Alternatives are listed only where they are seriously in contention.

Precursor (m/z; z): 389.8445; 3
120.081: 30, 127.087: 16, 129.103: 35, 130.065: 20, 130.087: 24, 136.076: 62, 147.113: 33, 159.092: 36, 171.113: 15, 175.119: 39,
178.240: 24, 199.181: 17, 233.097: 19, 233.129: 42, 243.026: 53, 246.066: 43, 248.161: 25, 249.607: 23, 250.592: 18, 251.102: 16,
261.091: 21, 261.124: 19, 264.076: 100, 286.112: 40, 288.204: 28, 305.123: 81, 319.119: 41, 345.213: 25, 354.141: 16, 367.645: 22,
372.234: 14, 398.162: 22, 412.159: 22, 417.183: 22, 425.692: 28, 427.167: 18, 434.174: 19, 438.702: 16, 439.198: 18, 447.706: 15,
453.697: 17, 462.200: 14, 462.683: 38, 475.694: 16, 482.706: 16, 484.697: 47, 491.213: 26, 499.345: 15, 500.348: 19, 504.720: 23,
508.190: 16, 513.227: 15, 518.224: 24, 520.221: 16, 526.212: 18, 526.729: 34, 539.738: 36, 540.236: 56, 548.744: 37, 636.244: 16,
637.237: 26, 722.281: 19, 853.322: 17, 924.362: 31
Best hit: AAMPVEWPTK with a calcium ion in place of two protons (+37.947 Da); the site is not settled (fairly confident)
Interpreted peaks: 147.113 -> y1, 248.161 -> y2, 345.213 -> y3, 447.706 -> y7++, 513.227 -> y8++, 548.744 -> y9++, 637.237 -> b6, 129.103 -> y1-H2O, 130.087 -> y1-NH3, 438.702 -> y7-H2O++, 539.738 -> y9-H2O++, 540.236 -> y9-NH3++, 159.092 -> imm(W)

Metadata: Source organism: Moorella thermoacetica ATCC 39073. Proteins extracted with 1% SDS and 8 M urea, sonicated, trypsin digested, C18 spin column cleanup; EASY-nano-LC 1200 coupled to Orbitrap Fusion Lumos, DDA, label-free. Sample conditions: strain: ATCC 39073. The digesting enzyme was trypsin. Run on Orbitrap Fusion Lumos, fragmented with HCD.